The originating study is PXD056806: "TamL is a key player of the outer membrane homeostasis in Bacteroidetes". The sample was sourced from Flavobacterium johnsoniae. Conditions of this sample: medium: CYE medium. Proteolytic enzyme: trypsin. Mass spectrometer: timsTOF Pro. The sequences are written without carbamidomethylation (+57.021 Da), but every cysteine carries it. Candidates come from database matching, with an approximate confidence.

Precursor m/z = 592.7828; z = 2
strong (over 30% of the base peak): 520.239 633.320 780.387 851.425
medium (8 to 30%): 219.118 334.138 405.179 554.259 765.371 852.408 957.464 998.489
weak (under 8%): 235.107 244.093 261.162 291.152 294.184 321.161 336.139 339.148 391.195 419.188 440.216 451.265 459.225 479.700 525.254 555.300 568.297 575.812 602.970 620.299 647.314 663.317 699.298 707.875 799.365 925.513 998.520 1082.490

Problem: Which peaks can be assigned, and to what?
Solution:
419.188 → y3 +EDR
520.239 → y4 +T
633.320 → y5 +L
780.387 → y6 +F
851.425 → y7 +A
998.489 → y8 +F
334.138 → b3 +ADF
405.179 → b4 +A
647.314 → b6-18

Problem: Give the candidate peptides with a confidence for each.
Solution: ADFAFLTEDR
Confidence: 99%
Other possibilities: none in contention

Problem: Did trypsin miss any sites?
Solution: No, none.